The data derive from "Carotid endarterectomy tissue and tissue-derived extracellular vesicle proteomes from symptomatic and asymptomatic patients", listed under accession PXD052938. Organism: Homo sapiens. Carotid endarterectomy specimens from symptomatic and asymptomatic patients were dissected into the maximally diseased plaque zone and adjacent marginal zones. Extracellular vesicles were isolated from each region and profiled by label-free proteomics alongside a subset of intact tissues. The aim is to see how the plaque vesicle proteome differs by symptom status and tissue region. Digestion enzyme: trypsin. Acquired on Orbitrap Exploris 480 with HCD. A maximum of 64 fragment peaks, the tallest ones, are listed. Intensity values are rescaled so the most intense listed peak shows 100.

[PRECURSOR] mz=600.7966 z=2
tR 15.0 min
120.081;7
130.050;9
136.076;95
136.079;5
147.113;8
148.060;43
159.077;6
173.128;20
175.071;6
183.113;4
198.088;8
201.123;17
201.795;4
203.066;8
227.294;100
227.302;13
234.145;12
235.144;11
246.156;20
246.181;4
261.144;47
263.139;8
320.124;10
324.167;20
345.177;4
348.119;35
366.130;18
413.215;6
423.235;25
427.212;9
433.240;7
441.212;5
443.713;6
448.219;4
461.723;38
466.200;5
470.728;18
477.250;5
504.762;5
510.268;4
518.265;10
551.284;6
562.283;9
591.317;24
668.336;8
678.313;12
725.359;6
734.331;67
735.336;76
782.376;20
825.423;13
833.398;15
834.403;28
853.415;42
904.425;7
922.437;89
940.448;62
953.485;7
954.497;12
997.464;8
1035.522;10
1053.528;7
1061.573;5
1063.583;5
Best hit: VSHVSTGGGASLE
Est. probability: 0.99
Mods: none
Formula: C49H81N15O20
Precursor mass error: +0.3 ppm
Intensity explained: 39%
Bonds covered: 9 of 12
Measured neutral mass: 1199.579 Da
Peptide ends: one end was not made by the enzyme
Peak labels: 922.437 is b11-H2O, 940.448 is b11, 261.144 is y2, 148.060 is y1, 853.415 is b10, 461.723 is b11-H2O++, 423.235 is b4, 324.167 is b3, 782.376 is b9, 470.728 is b11++, 825.423 is a10, 1035.522 is b12-H2O, 518.265 is b12-H2O++, 427.212 is b10++, 130.050 is y1-H2O, 668.336 is b7, 1053.528 is b12, 725.359 is b8, 510.268 is b5, 345.177 is internal VSTG